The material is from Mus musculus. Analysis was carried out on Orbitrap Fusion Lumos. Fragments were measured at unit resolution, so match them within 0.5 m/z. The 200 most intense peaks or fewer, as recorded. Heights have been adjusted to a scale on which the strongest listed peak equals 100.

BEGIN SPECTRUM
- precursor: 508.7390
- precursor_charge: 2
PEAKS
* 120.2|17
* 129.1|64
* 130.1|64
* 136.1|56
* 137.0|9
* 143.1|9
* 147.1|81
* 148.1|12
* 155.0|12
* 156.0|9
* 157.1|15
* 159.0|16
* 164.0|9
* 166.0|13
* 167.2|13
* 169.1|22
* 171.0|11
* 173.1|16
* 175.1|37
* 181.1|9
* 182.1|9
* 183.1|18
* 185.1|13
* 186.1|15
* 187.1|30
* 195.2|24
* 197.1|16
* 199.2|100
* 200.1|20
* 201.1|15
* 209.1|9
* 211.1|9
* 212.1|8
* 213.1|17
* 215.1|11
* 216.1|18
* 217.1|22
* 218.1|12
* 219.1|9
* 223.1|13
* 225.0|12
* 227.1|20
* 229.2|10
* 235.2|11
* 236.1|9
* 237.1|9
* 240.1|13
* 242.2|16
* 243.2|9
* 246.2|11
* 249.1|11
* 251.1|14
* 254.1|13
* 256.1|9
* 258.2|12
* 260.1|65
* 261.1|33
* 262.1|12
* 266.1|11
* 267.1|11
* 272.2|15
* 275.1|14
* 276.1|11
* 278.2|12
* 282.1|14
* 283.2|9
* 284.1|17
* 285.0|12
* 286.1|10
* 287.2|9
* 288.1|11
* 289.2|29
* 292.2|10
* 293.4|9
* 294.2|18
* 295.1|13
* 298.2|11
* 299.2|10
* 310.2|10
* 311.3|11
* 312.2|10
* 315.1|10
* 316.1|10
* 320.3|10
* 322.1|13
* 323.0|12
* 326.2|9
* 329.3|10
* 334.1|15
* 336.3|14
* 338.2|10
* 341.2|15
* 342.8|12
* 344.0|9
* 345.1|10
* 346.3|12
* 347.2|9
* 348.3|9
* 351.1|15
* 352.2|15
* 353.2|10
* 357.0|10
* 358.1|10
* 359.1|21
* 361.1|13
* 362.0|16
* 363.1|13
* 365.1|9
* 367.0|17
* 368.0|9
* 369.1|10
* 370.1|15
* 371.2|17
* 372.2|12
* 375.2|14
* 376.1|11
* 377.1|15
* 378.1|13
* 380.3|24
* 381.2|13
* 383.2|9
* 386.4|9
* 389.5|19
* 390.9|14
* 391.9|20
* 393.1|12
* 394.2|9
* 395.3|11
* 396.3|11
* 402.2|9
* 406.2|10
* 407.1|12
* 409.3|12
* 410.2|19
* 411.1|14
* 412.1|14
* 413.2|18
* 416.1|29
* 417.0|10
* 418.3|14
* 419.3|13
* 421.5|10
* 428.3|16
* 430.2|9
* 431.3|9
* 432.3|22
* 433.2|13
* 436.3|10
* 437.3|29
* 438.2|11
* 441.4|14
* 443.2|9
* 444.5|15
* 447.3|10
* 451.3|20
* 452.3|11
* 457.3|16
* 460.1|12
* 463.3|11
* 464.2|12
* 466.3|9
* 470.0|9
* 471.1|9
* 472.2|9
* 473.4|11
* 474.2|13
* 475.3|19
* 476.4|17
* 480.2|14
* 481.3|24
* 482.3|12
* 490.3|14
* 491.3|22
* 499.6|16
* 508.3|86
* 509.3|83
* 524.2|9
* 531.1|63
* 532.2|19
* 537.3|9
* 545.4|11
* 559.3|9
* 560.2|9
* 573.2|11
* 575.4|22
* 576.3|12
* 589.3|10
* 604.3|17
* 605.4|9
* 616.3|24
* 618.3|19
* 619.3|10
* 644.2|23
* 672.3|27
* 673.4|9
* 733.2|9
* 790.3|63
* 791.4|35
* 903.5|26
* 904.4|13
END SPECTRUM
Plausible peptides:
1) ILGDY(+79.97)DIK	99%
Molecular formula: C43H70N9O17P | Monoisotopic mass: 1015.4627 Da | Precursor error: +0.7 ppm | From protein: Synapsin-2 (Syn2, Q64332) | Location: 136-143 | Organism: Mus musculus | Stretches of unproven order: none
Labelled peaks:
- 129.1: y1-H2O
- 147.1: y1
- 199.2: a2
- 209.1: b2-H2O
- 227.1: b2
- 256.1: a3
- 260.1: y2
- 284.1: b3
- 375.2: y3
- 618.3: y4
- 619.3: y4 13C
- 733.2: y5
- 790.3: y6
- 791.4: y6 13C